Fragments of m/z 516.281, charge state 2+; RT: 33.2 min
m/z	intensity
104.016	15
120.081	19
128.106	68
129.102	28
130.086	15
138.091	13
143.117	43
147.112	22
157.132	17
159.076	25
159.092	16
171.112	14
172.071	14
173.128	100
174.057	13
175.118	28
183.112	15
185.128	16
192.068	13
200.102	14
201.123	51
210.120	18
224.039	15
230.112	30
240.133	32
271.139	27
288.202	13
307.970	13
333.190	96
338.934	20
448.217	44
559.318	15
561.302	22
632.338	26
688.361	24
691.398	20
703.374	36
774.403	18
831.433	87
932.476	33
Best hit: VTGAAAIDWK
Chance of being right: 0.99
Modifications: none | Calculated mass: 1030.5447 Da | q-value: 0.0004 | Precursor neutral mass: 1030.547 Da
Fragment assignments:
mz,ion
173.128,a2
333.190,y2
831.433,y8
201.123,b2
448.217,y3
703.374,y6
932.476,y9
240.133,b3-18
230.112,int(TGA)
129.102,y1-18
271.139,int(GAAA)
632.338,y5
159.076,int(TG)
147.112,y1
561.302,y4
157.132,int(AI-28)
159.092,imm W
185.128,int(AI)
183.112,b2-18
130.086,y1-17
200.102,int(GAA)

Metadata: The peptides come from proteins digested with trypsin. The data come from Q Exactive HF.